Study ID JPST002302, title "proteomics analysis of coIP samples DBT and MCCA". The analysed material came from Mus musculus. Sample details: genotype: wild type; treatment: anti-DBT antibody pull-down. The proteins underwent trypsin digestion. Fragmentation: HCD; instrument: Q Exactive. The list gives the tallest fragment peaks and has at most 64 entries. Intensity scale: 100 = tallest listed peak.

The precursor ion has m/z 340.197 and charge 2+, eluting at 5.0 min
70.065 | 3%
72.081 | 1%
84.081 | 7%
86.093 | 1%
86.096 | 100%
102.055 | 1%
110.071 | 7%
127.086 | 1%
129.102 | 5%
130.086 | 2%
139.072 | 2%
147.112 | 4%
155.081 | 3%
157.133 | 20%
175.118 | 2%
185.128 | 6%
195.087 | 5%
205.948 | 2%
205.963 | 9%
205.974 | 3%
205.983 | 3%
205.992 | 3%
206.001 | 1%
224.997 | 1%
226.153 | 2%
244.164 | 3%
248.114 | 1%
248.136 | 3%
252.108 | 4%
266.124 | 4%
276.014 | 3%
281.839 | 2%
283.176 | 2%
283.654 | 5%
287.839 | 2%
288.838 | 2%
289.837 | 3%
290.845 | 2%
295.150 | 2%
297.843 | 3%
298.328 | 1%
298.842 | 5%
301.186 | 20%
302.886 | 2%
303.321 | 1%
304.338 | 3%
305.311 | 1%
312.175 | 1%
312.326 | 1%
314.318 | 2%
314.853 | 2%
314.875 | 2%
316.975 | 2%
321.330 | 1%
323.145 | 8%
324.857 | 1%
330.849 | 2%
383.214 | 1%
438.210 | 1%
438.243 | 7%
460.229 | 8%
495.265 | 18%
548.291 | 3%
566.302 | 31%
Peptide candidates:
1) LAGHGPK (prob. 0.99)
Chemical formula: C30H50N10O8; Source protein: Glycogen debranching enzyme (Agl, F8VPN4); Residues: 409-415; Organism: Mus musculus; Residues whose order the peaks leave open: none
Fragment assignments:
147.112 y1
244.164 y2
301.186 y3
438.243 y4
495.265 y5
248.136 y5^2
566.302 y6
283.654 y6^2
185.128 b2
129.102 y1-18
130.086 y1-17
226.153 y2-18
283.176 y3-18
157.133 a2
127.086 internal GP-28
155.081 internal GP
195.087 internal GH
252.108 internal GHG
266.124 internal AGH
323.145 internal AGHG
70.065 imm. P
84.081 imm. K-17
86.096 imm. L/I
110.071 imm. H